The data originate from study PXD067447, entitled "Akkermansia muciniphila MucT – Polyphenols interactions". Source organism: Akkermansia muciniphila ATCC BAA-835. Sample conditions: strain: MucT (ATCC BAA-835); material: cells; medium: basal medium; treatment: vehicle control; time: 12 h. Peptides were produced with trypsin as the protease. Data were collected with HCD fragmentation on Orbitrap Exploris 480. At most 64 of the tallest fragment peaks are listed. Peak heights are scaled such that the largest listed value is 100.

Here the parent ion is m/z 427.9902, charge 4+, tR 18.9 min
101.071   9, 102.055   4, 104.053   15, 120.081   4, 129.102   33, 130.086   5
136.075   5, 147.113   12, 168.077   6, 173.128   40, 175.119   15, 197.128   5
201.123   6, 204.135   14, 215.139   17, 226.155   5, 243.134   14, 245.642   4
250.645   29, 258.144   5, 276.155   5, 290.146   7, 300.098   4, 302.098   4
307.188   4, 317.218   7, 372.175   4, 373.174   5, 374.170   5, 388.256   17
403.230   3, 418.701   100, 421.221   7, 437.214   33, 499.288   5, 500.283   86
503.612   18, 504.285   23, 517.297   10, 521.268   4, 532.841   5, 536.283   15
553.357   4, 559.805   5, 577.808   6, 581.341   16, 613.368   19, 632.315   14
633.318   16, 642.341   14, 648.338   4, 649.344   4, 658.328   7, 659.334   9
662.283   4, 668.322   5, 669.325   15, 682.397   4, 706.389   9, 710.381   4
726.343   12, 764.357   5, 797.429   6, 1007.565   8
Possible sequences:
  TVPKFEPLDEHRIK | confident, 99%
Theoretical neutral mass: 1707.9308 Da | Error: +0.5 ppm | Explained intensity: 24% | Bond coverage: 8 of 13 | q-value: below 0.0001 | Taxon: Akkermansia muciniphila | Neutral mass: 1707.932 Da | Residues the ladder does not order: T1-V2, F5-E6, P7-L8, H11-I13
Peak identities:
m/z 102.055: E immonium
m/z 120.081: F immonium
m/z 129.102: y1-H2O
m/z 130.086: y1-NH3
m/z 147.113: y1
m/z 173.128: a2
m/z 201.123: b2
m/z 503.612: y12 3+
m/z 504.285: y8 2+
m/z 553.357: y4
m/z 559.805: y9-H2O 2+
m/z 642.341: y10 2+
m/z 682.397: y5
m/z 706.389: y11 2+
m/z 797.429: y6
m/z 1007.565: y8
Further peaks fit a co-eluting peptide: YRTPNMEALGK/3 at m/z 427.22, with y2 204.135, y3 317.218, y4 388.256, b3 421.221, y5 517.297, b5 632.315, y6 648.338